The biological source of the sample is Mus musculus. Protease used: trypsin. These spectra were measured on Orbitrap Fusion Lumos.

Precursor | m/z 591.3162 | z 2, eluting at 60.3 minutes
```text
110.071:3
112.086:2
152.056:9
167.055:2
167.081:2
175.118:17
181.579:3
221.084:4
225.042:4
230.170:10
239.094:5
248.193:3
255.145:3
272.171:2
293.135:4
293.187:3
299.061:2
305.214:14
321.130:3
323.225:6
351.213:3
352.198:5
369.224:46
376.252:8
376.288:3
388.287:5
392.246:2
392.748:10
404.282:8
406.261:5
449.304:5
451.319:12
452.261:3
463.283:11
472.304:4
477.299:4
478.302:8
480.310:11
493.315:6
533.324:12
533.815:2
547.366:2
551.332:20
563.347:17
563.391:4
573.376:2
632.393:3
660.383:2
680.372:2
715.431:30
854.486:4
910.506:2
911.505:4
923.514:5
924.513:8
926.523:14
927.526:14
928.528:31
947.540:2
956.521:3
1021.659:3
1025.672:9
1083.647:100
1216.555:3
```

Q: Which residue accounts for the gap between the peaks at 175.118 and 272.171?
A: The residue mass of proline (P) is 97.053, which matches the gap of 97.053.

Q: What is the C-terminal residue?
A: Arginine, written R.

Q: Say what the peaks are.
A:
- 112.09: R-NH3 immonium
- 175.12: y(1)
- 255.15: y(2)-NH3
- 272.17: y(2)
- 305.21: cleaved tag
- 351.21: y(3)-H2O
- 352.20: y(3)-NH3
- 369.22: y(3)
- 376.29: a(1)
- 404.28: b(1)
- 452.26: y(4)-H3PO4
- 533.32: b(2)
- 551.33: y(5)-H3PO4
- 632.39: b(3)
- 680.37: y(6)-H3PO4
- 715.43: b(4)-H3PO4

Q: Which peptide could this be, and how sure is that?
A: (tmtpro)-VEVT(ph)PPR
How sure: 99%
Also possible: none in contention

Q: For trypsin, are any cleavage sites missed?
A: No site was missed.

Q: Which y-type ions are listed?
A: y1, y2 and y3.

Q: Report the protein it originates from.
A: Msx2-interacting protein (Spen, A2ADB0), residues 2321 to 2327.